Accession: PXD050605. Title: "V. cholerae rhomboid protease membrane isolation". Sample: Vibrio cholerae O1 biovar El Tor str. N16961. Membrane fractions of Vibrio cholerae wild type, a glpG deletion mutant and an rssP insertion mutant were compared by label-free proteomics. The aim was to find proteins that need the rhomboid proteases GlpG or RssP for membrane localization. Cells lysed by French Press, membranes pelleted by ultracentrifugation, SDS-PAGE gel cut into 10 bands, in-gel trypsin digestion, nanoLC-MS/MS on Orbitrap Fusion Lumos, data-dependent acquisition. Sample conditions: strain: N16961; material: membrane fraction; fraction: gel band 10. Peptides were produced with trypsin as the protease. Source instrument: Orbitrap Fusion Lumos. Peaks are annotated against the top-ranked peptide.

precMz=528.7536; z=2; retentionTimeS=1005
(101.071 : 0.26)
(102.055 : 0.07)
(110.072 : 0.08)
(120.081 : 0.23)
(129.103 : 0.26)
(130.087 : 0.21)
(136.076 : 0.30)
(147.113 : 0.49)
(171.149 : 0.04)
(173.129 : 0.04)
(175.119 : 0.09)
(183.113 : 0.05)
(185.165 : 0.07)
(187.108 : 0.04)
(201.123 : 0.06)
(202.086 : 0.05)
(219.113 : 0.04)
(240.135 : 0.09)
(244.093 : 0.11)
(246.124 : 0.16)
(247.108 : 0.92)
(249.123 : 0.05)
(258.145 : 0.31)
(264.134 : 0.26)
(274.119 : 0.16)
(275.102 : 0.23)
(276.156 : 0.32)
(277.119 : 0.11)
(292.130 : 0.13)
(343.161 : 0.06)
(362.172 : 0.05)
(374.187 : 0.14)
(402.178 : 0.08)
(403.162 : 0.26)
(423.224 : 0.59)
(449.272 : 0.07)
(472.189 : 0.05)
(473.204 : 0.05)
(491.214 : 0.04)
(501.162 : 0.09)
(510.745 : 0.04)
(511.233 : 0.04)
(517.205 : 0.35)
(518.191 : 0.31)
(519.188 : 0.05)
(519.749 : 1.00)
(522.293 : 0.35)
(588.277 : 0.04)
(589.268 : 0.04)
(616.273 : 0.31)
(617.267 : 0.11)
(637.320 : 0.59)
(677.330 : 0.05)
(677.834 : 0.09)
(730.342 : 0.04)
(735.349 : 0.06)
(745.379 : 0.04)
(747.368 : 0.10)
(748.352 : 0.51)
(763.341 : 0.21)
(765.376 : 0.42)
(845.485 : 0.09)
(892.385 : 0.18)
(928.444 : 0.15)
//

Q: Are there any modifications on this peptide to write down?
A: The answer is no.

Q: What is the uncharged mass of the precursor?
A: 1055.493 Da, found by subtracting 1.00728 from the m/z and multiplying the difference by 2.

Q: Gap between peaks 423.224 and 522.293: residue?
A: A difference of 99.069 is observed; it matches valine (V), residue mass 99.068.

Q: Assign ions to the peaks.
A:
m/z 147.113: y1
m/z 276.156: y2
m/z 423.224: y3
m/z 522.293: y4
m/z 637.320: y5
m/z 765.376: y6
m/z 928.444: y7
m/z 292.130: b2
m/z 129.103: y1-H2O
m/z 130.087: y1-NH3
m/z 258.145: y2-H2O
m/z 747.368: y6-H2O
m/z 748.352: y6-NH3
m/z 374.187: y6-H2O²⁺
m/z 274.119: b2-H2O
m/z 275.102: b2-NH3
m/z 402.178: b3-H2O
m/z 403.162: b3-NH3
m/z 517.205: b4-H2O
m/z 518.191: b4-NH3
m/z 616.273: b5-H2O
m/z 763.341: b6-H2O
m/z 892.385: b7-H2O
m/z 101.071: a1
m/z 264.134: a2
m/z 519.749: precursor-H2O²⁺
m/z 244.093: internal QD
m/z 249.123: internal FE-CO
m/z 277.119: internal FE
m/z 343.161: internal QDV
m/z 362.172: internal DVF
m/z 491.214: internal DVFE
m/z 102.055: imm(E)
m/z 120.081: imm(F)
m/z 136.076: imm(Y)

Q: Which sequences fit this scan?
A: QYQDVFEK 99%

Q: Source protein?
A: Dihydrolipoyllysine-residue succinyltransferase component of 2-oxoglutarate dehydrogenase complex (VC_2086, Q9KQB4), residues 218 to 225.